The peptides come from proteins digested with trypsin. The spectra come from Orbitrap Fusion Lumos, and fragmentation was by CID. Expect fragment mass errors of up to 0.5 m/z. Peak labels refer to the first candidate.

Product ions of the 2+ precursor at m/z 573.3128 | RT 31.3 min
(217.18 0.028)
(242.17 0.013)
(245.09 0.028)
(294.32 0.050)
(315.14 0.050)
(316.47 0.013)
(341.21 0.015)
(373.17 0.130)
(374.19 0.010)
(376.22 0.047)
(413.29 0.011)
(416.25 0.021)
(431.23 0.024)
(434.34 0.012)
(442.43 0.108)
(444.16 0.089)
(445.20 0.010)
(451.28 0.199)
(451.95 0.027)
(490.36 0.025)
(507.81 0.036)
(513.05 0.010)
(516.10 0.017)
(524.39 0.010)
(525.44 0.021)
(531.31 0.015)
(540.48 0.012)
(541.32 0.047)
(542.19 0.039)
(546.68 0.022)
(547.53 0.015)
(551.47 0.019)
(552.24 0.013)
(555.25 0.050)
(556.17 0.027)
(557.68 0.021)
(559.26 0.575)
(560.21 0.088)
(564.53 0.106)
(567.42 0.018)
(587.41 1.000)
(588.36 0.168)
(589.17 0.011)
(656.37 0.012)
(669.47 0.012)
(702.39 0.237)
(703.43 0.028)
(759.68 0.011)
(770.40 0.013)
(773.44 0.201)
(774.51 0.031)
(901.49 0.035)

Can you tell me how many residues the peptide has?
The peptide is 8 residues long.

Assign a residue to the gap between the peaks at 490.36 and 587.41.
Here the gap is 97.05, a match for proline (P) with its residue mass of 97.05.

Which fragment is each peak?
- 376.22: y(1)
- 490.36: y(2)
- 587.41: y(3)
- 702.39: y(4)
- 773.44: y(5)
- 901.49: y(6)
- 451.28: y(6) 2+
- 507.81: y(7) 2+
- 245.09: b(2)
- 373.17: b(3)
- 444.16: b(4)
- 559.26: b(5)
- 442.43: y(6)-H2O 2+
- 541.32: b(5)-H2O
- 217.18: a(2)
- 416.25: a(4)
- 564.53: precursor-H2O 2+
- 374.19: b(3) 13C
- 445.20: b(4) 13C
- 560.21: b(5) 13C
- 588.36: y(3) 13C
- 703.43: y(4) 13C
- 774.51: y(5) 13C

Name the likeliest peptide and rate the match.
MLQADPNK(tmt) (almost certain, 99%)